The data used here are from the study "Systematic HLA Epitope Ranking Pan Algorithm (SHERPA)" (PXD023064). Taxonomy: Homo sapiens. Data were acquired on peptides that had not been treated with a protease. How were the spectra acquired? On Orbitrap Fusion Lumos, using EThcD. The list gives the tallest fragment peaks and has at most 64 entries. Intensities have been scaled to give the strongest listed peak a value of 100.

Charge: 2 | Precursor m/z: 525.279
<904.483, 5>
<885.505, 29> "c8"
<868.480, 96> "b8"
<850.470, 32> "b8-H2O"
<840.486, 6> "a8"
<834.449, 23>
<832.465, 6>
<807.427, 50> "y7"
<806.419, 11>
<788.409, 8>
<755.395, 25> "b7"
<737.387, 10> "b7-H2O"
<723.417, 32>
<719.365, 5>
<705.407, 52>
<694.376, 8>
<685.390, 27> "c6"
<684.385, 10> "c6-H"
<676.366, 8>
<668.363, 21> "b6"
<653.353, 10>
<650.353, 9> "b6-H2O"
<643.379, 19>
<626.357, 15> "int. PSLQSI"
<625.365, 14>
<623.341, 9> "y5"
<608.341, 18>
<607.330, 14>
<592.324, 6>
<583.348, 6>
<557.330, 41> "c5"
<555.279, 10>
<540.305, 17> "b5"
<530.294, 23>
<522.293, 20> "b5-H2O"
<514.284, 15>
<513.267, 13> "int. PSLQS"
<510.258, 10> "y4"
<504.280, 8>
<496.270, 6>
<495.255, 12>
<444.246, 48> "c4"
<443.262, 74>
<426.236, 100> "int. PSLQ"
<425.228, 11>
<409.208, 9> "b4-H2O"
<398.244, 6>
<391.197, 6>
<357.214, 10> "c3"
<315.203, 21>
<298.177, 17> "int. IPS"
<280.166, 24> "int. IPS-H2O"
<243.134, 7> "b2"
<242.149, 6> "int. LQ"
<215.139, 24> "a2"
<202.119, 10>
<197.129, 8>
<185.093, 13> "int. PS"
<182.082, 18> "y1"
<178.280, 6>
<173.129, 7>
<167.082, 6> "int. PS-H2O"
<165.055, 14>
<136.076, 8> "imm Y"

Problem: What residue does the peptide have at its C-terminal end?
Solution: It is tyrosine (Y).

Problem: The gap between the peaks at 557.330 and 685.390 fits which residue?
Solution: The peaks are 128.060 apart, matching glutamine (Q) with residue mass 128.059.

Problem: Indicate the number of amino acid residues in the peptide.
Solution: Length: 9 residues.

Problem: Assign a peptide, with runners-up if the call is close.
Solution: EIPSLQSIY
P(correct): 99%

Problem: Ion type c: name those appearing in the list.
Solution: c3, c4, c5, c6 and c8.

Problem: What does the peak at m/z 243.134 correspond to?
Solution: mz=243.134; ion=b2; description=the first 2 residues (EI), charge 1+